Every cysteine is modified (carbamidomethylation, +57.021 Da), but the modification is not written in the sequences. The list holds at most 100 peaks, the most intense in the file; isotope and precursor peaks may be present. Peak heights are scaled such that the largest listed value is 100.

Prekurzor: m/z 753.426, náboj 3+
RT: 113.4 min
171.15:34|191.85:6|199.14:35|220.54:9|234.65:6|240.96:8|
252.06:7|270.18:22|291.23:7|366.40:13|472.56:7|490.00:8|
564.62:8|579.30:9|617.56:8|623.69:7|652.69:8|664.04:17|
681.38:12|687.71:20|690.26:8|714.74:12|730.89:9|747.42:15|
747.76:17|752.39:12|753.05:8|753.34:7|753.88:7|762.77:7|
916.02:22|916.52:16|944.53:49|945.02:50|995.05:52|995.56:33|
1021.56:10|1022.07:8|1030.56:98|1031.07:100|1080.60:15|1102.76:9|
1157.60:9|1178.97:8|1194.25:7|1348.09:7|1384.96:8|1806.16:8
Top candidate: VVATGGSTNAVLHLVAVAHSAGVK [60%]
Neutral mass: 2257.256 Da
Fragment assignments: a2 = 171.15 | b2 = 199.14 | b3 = 270.18 | precursor-H2O^3 = 747.42 | precursor-H2O^3+i = 747.76 | y19^2 = 916.02 | y19^2+i = 916.52 | y20^2 = 944.53 | y20^2+i = 945.02 | y21^2 = 995.05 | y21^2+i = 995.56 | y22-H2O^2 = 1021.56 | y22-H2O^2+i = 1022.07 | y22^2 = 1030.56 | y22^2+i = 1031.07

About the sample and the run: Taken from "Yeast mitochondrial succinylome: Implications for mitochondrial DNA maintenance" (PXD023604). Sample: Saccharomyces cerevisiae. Mitoplast proteins acetone-precipitated, reduced, alkylated, trypsin-digested, oxidised with H2O2, C18 SPE; 5% kept for protein background, 95% enriched with anti-succinyllysine antibody resin; LC-MS/MS on LTQ Orbitrap Elite. The sample: material: mitochondria (mitoplasts); genotype: wild type; extract: anti-succinyllysine enrichment. Cleaved with trypsin. Which instrument and fragmentation? LTQ Orbitrap Elite and HCD.